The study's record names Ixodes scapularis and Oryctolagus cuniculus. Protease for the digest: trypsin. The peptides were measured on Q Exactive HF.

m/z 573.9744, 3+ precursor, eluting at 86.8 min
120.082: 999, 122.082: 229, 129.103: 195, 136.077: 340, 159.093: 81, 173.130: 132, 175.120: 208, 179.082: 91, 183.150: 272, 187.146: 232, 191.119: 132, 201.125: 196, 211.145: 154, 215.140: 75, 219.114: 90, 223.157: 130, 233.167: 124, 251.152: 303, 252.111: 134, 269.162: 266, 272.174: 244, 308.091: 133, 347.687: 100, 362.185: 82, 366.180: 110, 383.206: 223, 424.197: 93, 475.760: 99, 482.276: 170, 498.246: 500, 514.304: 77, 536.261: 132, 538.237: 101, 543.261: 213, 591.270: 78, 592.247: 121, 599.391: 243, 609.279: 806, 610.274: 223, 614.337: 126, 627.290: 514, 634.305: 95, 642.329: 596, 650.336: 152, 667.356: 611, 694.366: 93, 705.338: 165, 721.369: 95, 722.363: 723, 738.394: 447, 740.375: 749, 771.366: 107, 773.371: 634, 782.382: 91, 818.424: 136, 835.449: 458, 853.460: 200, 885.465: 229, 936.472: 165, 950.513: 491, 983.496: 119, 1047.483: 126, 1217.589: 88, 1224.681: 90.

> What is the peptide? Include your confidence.
NTHANAILFAGQVNHL
Confidence in the match: 99%

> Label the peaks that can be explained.
269.162: y2, 383.206: y3, 482.276: y4, 667.356: y6, 738.394: y7, 885.465: y8, 424.197: b4, 538.237: b5, 609.279: b6, 722.363: b7, 835.449: b8, 366.180: y3-NH3, 650.336: y6-NH3, 721.369: y7-NH3, 591.270: b6-H2O, 592.247: b6-NH3, 705.338: b7-NH3, 818.424: b8-NH3, 694.366: a7, 120.082: imm. F
Probably co-isolated: HLEYVMPIIEGHER (3+), giving 175.120: y1, 251.152: b2, 498.246: y4, 543.261: b4, 627.290: y5, 642.329: b5, 740.375: y6, 773.371: b6, 853.460: y7, 950.513: y8